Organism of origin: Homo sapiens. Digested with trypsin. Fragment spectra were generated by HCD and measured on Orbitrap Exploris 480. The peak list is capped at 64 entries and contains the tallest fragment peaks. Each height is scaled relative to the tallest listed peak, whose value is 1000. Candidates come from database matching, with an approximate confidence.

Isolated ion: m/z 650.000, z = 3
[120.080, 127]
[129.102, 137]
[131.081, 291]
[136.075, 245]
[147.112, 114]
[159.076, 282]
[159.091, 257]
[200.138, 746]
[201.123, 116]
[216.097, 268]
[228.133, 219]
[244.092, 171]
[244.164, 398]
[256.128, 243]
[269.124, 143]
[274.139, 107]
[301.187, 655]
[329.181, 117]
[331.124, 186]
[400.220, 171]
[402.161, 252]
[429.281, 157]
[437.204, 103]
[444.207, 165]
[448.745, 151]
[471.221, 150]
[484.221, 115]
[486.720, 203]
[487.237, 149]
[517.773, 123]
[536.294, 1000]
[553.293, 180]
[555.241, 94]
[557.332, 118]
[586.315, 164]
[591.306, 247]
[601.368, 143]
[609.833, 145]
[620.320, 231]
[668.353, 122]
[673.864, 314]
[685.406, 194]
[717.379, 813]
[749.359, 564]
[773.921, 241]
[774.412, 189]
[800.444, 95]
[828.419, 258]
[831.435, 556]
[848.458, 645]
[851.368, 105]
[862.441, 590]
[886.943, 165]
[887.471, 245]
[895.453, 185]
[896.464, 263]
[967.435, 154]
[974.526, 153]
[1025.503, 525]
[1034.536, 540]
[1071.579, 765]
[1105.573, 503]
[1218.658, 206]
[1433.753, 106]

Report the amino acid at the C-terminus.
K = lysine.

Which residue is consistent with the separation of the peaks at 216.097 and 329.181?
The observed gap, 113.084, agrees with the residue mass of leucine or isoleucine (L/I), 113.084.

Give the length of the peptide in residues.
16 residues long.

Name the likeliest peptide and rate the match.
#1 QSINTWLAWYQQKPGK | high

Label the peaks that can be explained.
129.102 -> y1-H2O+, 136.075 -> imm Y, 147.112 -> y1+, 159.091 -> imm W, 216.097 -> b2+, 301.187 -> y3+, 329.181 -> b3+, 429.281 -> y4+, 517.773 -> y8++, 553.293 -> y9++, 557.332 -> y5+, 609.833 -> y10++, 685.406 -> y6+, 831.435 -> y7-NH3+, 848.458 -> y7+, 896.464 -> b8-H2O+, 1034.536 -> y8+, 1105.573 -> y9+, 1218.658 -> y10+

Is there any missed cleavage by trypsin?
No, none.

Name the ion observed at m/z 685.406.
For m/z 685.406, the assignment is y6+: the last 6 residues (QQKPGK), charge 1+.

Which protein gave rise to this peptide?
Immunoglobulin kappa light chain (P0DOX7), residues 27 to 42.